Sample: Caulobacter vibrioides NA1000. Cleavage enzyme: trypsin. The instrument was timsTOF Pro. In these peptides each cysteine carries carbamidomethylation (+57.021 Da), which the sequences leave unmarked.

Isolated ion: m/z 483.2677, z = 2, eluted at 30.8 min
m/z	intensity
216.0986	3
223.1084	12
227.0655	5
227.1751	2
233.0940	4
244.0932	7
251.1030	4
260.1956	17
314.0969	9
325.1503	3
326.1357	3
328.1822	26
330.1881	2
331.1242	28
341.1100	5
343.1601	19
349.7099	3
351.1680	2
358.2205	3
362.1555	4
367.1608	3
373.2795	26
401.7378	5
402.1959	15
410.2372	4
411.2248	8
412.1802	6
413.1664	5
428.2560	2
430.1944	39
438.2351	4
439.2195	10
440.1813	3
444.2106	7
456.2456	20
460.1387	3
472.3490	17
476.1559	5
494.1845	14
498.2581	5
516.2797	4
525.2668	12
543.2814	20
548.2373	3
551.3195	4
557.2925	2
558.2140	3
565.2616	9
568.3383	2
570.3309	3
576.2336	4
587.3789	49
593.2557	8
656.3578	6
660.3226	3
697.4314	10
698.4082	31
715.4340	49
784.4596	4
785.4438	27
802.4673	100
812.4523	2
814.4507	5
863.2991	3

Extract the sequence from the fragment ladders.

The precursor at m/z 483.2677, charge 2+, has a neutral mass of 964.521 Da.

The y-ion series, read from the C-terminus, with a start of 19.018 (water plus a proton):
y2 260.1956: +241.1778 = a gap, perhaps K + L/I
y3 373.2795: +113.0839 = L/I
y4 472.3490: +99.0695 = V
y5 587.3789: +115.0299 = D
y6 715.4340: +128.0551 = Q
y7 802.4673: +87.0333 = S
What is left from the last y ion to MH+: 163.06 = Y

From a start of one proton (1.007), the b ions read from the N-terminal end:
b2 251.1030: +250.0957 = a gap, perhaps S + Y
b4 494.1845: +243.0815 = a gap, perhaps D + Q, or E + N, or G + W
b5 593.2557: +99.0712 = V
Spacing between the final b ion and MH+ minus water: 354.26 = a gap that this step does not resolve

From these steps alone: YSQDVL[241.1778]. Any L could be I.

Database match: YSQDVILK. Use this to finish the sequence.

LK weighs 241.179, for the gap of 241.1778.
The peptide's calculated mass is 964.523 Da.

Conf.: high
Fragment ions: 260.1956 y(2) +LK, 373.2795 y(3) +I, 472.3490 y(4) +V, 587.3789 y(5) +D, 715.4340 y(6) +Q, 358.2205 y(6)^2, 802.4673 y(7) +S, 401.7378 y(7)^2, 251.1030 b(2) +YS, 494.1845 b(4) +QD, 593.2557 b(5) +V, 697.4314 y(6)-H2O, 698.4082 y(6)-NH3, 349.7099 y(6)-NH3^2, 784.4596 y(7)-H2O, 785.4438 y(7)-NH3, 233.0940 b(2)-H2O, 576.2336 b(5)-NH3, 223.1084 a(2), 351.1680 a(3), 565.2616 a(5), 216.0986 internal-SQ, 227.1751 internal-IL, 244.0932 internal-QD, 331.1242 internal-SQD, 343.1601 internal-QDV, 430.1944 internal-SQDV, 456.2456 internal-QDVI